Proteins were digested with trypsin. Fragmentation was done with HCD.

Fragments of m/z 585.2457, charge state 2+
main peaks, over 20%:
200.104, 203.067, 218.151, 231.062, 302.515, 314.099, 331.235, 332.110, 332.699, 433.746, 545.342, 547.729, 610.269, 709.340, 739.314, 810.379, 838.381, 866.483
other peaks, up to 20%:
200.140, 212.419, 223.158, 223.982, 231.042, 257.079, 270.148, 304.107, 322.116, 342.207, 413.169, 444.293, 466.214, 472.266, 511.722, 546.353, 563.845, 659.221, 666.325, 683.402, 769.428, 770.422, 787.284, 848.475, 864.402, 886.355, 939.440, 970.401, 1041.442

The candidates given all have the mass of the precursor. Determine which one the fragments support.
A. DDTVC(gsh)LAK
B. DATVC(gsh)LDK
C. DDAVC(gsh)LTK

Answer: A, DDTVC(gsh)LAK. The counts of b and y ions that match are 6 for A, 0 for B and 2 for C.

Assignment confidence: fairly confident, 90%
Assignments: 200.140 -> y2-H2O; 203.067 -> a2; 218.151 -> y2; 231.062 -> b2; 314.099 -> b3-H2O; 331.235 -> y3; 332.110 -> b3; 413.169 -> b4-H2O; 739.314 -> y4; 838.381 -> y5